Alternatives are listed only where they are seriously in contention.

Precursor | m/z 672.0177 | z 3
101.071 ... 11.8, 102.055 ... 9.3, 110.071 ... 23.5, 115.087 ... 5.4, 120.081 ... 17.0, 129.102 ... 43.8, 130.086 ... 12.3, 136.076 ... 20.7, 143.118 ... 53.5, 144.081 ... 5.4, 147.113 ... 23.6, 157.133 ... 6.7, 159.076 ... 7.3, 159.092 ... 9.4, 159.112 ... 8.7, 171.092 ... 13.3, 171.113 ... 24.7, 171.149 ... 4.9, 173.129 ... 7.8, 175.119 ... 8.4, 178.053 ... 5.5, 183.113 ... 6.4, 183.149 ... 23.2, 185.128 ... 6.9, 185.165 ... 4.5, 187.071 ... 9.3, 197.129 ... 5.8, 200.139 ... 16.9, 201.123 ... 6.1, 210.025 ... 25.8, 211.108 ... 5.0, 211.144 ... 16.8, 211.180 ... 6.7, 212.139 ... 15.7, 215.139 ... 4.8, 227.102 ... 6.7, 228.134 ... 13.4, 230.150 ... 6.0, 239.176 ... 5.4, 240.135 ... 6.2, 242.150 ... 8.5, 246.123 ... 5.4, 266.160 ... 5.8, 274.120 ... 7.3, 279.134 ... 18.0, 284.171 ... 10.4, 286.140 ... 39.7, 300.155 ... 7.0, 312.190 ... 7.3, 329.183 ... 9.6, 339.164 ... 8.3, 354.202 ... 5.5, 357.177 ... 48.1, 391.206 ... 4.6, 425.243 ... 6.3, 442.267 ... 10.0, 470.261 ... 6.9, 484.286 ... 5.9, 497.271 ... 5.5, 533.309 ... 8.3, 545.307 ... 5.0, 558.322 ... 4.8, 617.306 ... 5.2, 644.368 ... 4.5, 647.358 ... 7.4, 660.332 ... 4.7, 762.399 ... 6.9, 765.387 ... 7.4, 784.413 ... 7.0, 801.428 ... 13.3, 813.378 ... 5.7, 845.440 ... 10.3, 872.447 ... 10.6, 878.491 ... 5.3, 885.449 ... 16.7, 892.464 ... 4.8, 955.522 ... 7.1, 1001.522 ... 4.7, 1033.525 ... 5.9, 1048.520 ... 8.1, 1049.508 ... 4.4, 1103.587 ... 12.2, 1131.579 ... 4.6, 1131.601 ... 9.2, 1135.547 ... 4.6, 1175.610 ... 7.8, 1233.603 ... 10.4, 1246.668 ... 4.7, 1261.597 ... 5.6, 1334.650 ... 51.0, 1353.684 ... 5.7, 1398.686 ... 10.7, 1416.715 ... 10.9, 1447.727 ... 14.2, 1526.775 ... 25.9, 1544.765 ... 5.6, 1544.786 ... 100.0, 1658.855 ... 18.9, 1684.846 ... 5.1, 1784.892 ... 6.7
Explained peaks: 147.113: y1 +K; 284.171: y2 +H; 484.286: y4 +SL; 647.358: y5 +Y; 784.413: y6 +H; 885.449: y7 +T; 1048.520: y8 +Y; 1233.603: y10 +GQ; 617.306: y10++; 1334.650: y11 +T; 1447.727: y12 +L; 1544.786: y13 +P; 171.113: b2 +GI; 286.140: b3 +D; 357.177: b4 +A; 470.261: b5 +L; 129.102: y1-H2O; 130.086: y1-NH3; 266.160: y2-H2O; 1526.775: y13-H2O; 339.164: b4-H2O; 143.118: a2; 329.183: a4; 442.267: a5; 157.133: int. AL-CO; 159.076: int. TG; 173.129: int. SL-CO; 183.113: int. SL-H2O; 183.149: int. LP-CO; 185.128: int. AL; 187.071: int. DA; 197.129: int. LT-H2O; 201.123: int. SL; 211.144: int. LP; 215.139: int. LT; 300.155: int. IDA; 312.190: int. PLT; 497.271: int. PLTGQ; 660.332: int. PLTGQY; 101.071: imm(Q); 110.071: imm(H); 136.076: imm(Y)
Possible sequences: {"GIDALPLTGQYTHYSLHK": "confident"}
Modifications: none
Formula: C92H140N24O27
Theoretical neutral mass: 2013.0320 Da
Matched intensity: 61%
Bonds covered: 14 of 17
Residues whose order the peaks leave open: G1-I2, G9-Q10, S15-L16

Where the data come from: The enzyme used for digestion was trypsin. Fragments with a clear isotope pattern were recalculated as singly charged ions.